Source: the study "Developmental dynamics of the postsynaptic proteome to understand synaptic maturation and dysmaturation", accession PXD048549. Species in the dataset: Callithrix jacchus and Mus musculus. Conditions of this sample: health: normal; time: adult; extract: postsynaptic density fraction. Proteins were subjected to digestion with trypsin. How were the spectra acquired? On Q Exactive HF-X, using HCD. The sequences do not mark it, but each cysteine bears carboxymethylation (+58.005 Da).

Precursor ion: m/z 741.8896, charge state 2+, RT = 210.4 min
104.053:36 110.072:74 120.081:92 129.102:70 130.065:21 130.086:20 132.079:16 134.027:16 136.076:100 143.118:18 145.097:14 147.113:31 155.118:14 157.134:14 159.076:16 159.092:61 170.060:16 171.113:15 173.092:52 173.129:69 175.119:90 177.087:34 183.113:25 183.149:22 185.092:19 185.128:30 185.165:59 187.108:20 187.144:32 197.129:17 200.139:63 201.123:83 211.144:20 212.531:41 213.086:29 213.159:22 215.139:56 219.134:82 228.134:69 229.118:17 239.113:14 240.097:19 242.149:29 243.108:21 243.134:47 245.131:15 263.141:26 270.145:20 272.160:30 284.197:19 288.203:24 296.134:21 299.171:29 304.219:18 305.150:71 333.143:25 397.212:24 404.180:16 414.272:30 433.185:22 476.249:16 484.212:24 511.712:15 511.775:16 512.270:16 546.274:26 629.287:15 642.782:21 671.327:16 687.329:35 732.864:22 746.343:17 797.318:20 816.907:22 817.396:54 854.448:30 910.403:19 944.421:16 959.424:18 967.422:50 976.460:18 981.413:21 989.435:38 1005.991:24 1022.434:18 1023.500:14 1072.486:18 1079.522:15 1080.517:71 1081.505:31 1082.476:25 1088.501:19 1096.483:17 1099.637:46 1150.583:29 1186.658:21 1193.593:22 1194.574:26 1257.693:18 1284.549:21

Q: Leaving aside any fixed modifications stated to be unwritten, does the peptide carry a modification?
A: No, none.

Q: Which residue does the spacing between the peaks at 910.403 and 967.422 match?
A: Here the gap is 57.019, a match for glycine (G) with its residue mass of 57.021.

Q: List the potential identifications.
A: GTHMGPSEIGLLATV
Certainty: 99%

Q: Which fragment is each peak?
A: 104.053 imm(M) | 110.072 imm(H) | 159.076 b2 | 201.123 y2-H2O | 219.134 y2 | 272.160 y3-H2O | 296.134 b3 | 484.212 b10 2+ | 732.864 parent-H2O 2+ | 797.318 b8 | 910.403 b9 | 967.422 b10 | 1080.517 b11 | 1193.593 b12

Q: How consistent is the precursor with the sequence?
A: The calculated m/z equals 741.8847; accordingly, the error equals +6.6 ppm.

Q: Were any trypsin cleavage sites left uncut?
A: It has none.

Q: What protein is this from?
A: Gephyrin (Gphn, Q8BUV3, Mus musculus), residues 507 to 521 (shared; other genes: 1).